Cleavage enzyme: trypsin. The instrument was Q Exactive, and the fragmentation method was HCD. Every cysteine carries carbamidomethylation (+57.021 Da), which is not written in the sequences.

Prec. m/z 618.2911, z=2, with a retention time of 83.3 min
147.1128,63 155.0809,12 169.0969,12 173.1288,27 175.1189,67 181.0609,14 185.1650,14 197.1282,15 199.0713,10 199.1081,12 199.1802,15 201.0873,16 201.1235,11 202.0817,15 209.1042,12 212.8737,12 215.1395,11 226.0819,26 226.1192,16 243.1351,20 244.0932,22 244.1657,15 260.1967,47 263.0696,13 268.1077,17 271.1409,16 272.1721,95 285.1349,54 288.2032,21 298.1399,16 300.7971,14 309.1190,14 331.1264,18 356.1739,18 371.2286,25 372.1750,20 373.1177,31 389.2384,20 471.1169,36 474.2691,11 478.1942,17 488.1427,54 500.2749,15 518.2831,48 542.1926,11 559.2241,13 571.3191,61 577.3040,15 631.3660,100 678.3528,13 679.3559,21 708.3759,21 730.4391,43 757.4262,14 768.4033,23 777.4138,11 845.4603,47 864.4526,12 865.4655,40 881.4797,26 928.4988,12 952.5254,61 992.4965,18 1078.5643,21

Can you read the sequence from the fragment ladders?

Precursor at m/z 618.2911 and 2+, hence neutral mass 1234.568 Da.

The y ions, taken from the C-terminus, build up from water plus a proton (19.018):
y1 147.1128: +128.0950 = K
y2 260.1967: +113.0839 = L/I
y3 389.2384: +129.0417 = E
y4 518.2831: +129.0447 = E
y5 631.3660: +113.0829 = L/I
y6 730.4391: +99.0731 = V
y7 845.4603: +115.0212 = D
y8 992.4965: +147.0362 = M(+15.99)
Final y -> MH+: 243.08 = a mass that would fit D + Q, or E + N

Reading, N- to C-terminus: (243.08 Da)M(ox)DVLEELK (unresolved stretches are given as masses). L = Leu or Ile.

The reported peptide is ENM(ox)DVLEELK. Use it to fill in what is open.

The gap of 243.08 is EN, calculated 243.086.
Whole peptide: calculated 1234.575 Da, measured 1234.568.

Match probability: 90%
Interpreted peaks: 147.1128 y1, 260.1967 y2, 389.2384 y3, 518.2831 y4, 631.3660 y5, 730.4391 y6, 845.4603 y7, 992.4965 y8, 244.0932 b2, 371.2286 y3-H2O, 500.2749 y4-H2O, 928.4988 y8-CH4SO, 226.0819 b2-H2O, 373.1177 b3-H2O, 488.1427 b4-H2O, 372.1750 int. LEE